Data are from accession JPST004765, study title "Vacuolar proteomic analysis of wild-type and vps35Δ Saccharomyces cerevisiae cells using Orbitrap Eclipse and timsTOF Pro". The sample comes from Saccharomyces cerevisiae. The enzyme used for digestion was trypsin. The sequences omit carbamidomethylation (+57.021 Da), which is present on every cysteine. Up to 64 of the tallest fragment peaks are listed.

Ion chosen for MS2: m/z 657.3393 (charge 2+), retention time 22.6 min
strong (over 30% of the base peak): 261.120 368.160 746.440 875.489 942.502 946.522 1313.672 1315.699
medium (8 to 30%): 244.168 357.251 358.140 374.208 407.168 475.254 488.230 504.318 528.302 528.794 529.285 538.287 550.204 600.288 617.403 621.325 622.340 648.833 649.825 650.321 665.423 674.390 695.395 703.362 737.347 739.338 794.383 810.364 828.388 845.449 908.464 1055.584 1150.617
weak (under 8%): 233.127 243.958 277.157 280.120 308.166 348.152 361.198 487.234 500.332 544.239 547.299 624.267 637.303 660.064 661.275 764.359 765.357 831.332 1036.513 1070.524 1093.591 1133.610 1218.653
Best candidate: YGFAEELFLPK (very strong)
Modifications: none
Chemical formula: C65H92N12O17
Error: -4.8 ppm
Matched intensity: 39%
Observed mass: 1312.664 Da
Order taken from the database: P10-K11
Ions assigned: precursor 1313.672; y7 875.489; b3 368.160; y8 946.522; y6 746.440; y5 617.403; y4 504.318; y3 357.251; y2 244.168; b7 810.364; precursor-17^2 648.833; y9-18^2 538.287; y10 1150.617; b9 1070.524; y9 1093.591; y9^2 547.299